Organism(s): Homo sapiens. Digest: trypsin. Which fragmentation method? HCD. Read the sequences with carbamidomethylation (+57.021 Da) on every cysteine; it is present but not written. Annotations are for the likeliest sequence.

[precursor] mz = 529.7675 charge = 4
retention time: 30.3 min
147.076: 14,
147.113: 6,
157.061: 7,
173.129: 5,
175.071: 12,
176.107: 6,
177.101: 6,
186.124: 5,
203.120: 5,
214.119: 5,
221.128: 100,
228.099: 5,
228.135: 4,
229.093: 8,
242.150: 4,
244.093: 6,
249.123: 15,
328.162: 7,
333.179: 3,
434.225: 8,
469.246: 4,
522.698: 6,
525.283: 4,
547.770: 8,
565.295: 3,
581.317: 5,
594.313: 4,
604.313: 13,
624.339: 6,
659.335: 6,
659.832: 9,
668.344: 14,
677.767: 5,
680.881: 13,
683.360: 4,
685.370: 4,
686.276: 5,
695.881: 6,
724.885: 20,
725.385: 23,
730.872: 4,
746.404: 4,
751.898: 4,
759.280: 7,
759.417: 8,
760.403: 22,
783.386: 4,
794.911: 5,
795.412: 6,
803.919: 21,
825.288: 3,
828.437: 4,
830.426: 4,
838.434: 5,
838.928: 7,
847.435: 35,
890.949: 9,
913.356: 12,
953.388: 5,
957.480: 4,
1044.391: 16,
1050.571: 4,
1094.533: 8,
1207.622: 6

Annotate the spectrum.
m/z 147.11: y1 +K
m/z 333.18: y3 +GE
m/z 434.23: y4 +T
m/z 828.44: y7 +RTH
m/z 957.48: y8 +E
m/z 1094.53: y9 +H
m/z 547.77: y9++
m/z 1207.62: y10 +I
m/z 604.31: y10++
m/z 668.34: y11++ +Q
m/z 724.89: y12++ +L
m/z 760.40: y13++ +A
m/z 803.92: y14++ +S
m/z 847.44: y15++ +S
m/z 565.30: y15+++
m/z 890.95: y16++ +S
m/z 249.12: b2 +TF
m/z 659.34: y11-H2O++
m/z 659.83: y11-NH3++
m/z 751.90: y13-NH3++
m/z 794.91: y14-H2O++
m/z 795.41: y14-NH3++
m/z 838.43: y15-H2O++
m/z 838.93: y15-NH3++
m/z 221.13: a2
m/z 147.08: SS-CO internal
m/z 157.06: SS-H2O internal
m/z 175.07: SS internal
m/z 242.15: LQ internal
m/z 725.39: y12++ isotope

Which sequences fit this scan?
TFSSSSALQIHERTHTGEK (very strong)

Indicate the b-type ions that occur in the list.
b2.

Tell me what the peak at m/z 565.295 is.
For m/z 565.295, the assignment is y15+++: the last 15 residues (SSALQIHERTHTGEK), charge 3+.

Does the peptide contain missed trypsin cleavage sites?
After R13; 1 in total.

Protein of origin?
Sal-like protein 1 (SALL1, Q9NSC2), residues 1142 to 1160.